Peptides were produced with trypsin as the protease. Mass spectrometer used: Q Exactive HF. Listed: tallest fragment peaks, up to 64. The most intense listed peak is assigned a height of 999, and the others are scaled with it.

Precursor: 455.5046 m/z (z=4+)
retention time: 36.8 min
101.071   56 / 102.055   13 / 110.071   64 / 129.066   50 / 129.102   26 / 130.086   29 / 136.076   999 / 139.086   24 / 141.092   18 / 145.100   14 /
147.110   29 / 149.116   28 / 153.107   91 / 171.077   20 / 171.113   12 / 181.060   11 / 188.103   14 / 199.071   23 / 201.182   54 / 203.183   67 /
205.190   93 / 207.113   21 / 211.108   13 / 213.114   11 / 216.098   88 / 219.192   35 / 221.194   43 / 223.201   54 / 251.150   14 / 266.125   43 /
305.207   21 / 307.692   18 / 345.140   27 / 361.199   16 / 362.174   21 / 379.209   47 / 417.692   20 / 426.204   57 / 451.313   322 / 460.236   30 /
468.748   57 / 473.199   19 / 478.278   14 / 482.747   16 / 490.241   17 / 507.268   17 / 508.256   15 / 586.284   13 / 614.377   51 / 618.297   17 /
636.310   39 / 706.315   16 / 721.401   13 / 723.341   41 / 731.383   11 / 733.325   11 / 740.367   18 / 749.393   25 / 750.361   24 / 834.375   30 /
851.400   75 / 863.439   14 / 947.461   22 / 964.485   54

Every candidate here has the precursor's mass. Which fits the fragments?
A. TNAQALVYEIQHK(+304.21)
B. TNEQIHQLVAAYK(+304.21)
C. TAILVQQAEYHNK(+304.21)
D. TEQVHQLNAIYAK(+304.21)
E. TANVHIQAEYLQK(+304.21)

Choose B, TNEQIHQLVAAYK(+304.21).

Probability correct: 99%
Explained peaks: 101.071 (Imm-Q) | 102.055 (Imm-E) | 110.071 (Imm-H) | 136.076 (Imm-Y) | 171.113 (int(VA)) | 188.103 (a2) | 199.071 (b2-NH3) | 216.098 (b2) | 251.150 (int(IH)) | 266.125 (int(HQ)) | 307.692 (y2^2+) | 345.140 (b3) | 362.174 (b6^2+) | 379.209 (int(QIH)) | 417.692 (b7-NH3^2+) | 426.204 (b7^2+) | 451.313 (y1) | 473.199 (b4) | 478.278 (int(HQLV)) | 482.747 (b8^2+) | 507.268 (int(QIHQ)) | 586.284 (b5) | 614.377 (y2) | 706.315 (b6-NH3) | 723.341 (b6) | 834.375 (b7-NH3) | 851.400 (b7) | 947.461 (b8-NH3) | 964.485 (b8)